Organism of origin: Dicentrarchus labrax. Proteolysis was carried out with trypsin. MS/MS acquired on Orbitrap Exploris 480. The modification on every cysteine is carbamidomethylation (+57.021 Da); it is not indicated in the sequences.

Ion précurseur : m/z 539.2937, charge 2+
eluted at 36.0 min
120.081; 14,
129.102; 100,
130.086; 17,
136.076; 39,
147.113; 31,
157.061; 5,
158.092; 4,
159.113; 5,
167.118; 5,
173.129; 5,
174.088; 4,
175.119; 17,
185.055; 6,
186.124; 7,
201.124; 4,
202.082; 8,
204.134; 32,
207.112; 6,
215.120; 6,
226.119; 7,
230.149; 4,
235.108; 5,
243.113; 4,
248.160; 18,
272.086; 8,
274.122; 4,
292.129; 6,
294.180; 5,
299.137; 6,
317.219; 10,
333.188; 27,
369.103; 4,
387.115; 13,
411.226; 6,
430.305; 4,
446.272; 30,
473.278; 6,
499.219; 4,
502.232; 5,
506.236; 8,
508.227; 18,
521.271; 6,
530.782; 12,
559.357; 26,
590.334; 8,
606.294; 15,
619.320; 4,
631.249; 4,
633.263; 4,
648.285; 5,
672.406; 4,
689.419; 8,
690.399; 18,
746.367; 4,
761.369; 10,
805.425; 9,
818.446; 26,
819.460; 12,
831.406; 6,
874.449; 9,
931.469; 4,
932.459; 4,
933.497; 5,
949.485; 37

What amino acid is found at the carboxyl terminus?
K, lysine.

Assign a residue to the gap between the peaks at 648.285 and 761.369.
The spacing comes out at 113.084. That corresponds to leucine or isoleucine (L/I), residue mass 113.084.

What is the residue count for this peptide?
Number of residues: 9.

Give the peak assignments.
147.113 y1; 204.134 y2; 317.219 y3; 430.305 y4; 590.334 y5; 818.446 y7; 949.485 y8; 648.285 b5; 761.369 b6; 874.449 b7; 931.469 b8; 129.102 y1-H2O; 130.086 y1-NH3; 186.124 y2-H2O; 932.459 y8-NH3; 243.113 b2-NH3; 530.782 p-NH3++; 502.232 int EVCL

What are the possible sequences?
KMEVCLLGK (confident, 99%)

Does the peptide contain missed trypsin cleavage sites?
Count: 1. Location: after K1.

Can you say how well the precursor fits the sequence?
The theoretical m/z is 539.2934, which gives an error of +0.6 ppm.

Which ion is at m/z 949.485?
m/z 949.485 is y8: the last 8 residues (MEVCLLGK), charge 1+.

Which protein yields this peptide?
Plasma retinol-binding protein II (RETB1, E6ZHA0), residues 171 to 179.